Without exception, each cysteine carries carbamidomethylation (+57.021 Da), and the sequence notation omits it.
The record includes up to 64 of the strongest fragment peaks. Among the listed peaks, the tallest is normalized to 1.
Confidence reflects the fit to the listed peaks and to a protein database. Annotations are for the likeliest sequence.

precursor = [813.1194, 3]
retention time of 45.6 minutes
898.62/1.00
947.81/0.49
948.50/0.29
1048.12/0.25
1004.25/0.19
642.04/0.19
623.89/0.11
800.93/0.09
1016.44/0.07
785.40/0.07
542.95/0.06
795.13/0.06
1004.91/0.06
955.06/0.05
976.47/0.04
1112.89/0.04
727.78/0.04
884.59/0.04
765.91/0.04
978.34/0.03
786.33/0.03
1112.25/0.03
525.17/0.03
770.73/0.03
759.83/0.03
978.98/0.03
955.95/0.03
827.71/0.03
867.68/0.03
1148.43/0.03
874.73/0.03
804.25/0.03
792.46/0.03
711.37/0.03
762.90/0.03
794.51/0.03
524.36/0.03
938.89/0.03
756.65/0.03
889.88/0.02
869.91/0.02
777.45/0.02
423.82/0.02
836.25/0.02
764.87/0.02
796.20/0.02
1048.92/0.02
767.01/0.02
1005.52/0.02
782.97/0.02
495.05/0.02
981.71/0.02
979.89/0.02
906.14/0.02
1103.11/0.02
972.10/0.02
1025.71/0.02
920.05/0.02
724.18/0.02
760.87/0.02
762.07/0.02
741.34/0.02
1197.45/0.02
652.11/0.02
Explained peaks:
* 542.95 = b(6)
* 642.04 = b(7)
* 727.78 = b(16)^2
* 898.62 = y(18)^2
* 947.81 = y(19)^2
* 976.47 = b(21)^2
* 1004.25 = y(20)^2
* 1048.12 = y(21)^2
Sequences that fit:
#1 AAAESIVPN[+0.9840]TTGAAKAIGDVLPELK [85%]
Monoisotopic mass: 2436.3112 Da | Precursor error: +10.3 ppm | Explained intensity: 53% | Protein's organism: Trichococcus patagoniensis | Precursor neutral mass: 2436.336 Da

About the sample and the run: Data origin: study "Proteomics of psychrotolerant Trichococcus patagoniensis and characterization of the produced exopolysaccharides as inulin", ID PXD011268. Sample species: Trichococcus patagoniensis. Recorded for this sample: strain: DSM 18806T; material: cells; treatment: growth at 0 °C; extract: French press lysate, in-gel tryptic digest; fraction: gel slice c. Digestion protease: trypsin. Instrument used: LTQ Orbitrap. Fragmentation used: CID. Fragment tolerance: 0.5 m/z.